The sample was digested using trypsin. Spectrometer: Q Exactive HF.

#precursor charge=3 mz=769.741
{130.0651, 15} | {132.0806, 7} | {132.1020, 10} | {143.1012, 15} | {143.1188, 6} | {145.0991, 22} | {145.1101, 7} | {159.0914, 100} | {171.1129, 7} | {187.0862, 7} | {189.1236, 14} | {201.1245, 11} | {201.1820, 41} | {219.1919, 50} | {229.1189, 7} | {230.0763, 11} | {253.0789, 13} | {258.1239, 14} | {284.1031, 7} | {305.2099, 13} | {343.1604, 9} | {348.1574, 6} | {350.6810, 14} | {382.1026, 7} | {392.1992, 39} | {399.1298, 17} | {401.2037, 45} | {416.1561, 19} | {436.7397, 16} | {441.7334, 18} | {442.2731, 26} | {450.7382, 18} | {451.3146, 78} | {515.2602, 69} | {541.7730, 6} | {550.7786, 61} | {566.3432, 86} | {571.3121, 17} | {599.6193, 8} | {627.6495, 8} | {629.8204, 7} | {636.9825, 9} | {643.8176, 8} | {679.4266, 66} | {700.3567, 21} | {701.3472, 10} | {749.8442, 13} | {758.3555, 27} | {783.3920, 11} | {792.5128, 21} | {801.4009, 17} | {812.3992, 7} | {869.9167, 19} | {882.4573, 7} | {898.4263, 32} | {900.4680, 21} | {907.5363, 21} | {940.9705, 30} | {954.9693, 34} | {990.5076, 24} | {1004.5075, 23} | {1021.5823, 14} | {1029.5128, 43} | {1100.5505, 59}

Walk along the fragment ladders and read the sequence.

The neutral mass calculated from the precursor m/z 769.741 and charge 3+ is 2306.201 Da.

Reading from the C-terminal end, the y series starts at water plus a proton (19.018):
y1 451.3146: +432.2968 = K(+304.21)
y2 566.3432: +115.0286 = D
y3 679.4266: +113.0834 = L/I
y4 792.5128: +113.0862 = L/I
y5 907.5363: +115.0235 = D
y6 1021.5823: +114.0460 = N
Last y ion to MH+: 1285.63 = a gap of unknown composition

b series read N-terminus first; origin at a proton (1.007):
b1 442.2731: +441.2658 = H with the terminal +304.21
b2 571.3121: +129.0390 = E
b3 700.3567: +129.0446 = E
b4 801.4009: +101.0442 = T
b5 900.4680: +99.0671 = V
b6 1029.5128: +129.0448 = E
b7 1100.5505: +71.0377 = A

Joining the ladders at b 1100.5505 and y 1021.5823: 186.08 = W

Result: (itraq8)-HEETVEAWNDLLDK(itraq8), 2306.200 Da (calculated). The ladders do not distinguish L from I.

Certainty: 0.99
Fragment matches:
imm(W): 159.0914
y2: 566.3432
y1: 451.3146
b6++: 515.2602
y3: 679.4266
b7++: 550.7786
b7: 1100.5505
b4++: 401.2037
b6: 1029.5128
b4-H2O++: 392.1992
b10++: 758.3555
b1: 442.2731
b5: 900.4680
y5: 907.5363
b3: 700.3567
y4: 792.5128
WND internal: 416.1561
b5++: 450.7382
b5-H2O++: 441.7334
b4: 801.4009
b2: 571.3121
b3++: 350.6810
AW internal: 258.1239
y6: 1021.5823
b10-NH3++: 749.8442
whole tag: 305.2099
b4-H2O: 783.3920
ND internal: 230.0763
TV internal: 201.1245
NDL internal: 343.1604
b8++: 643.8176
b5-H2O: 882.4573
VE internal: 229.1189
b7-H2O++: 541.7730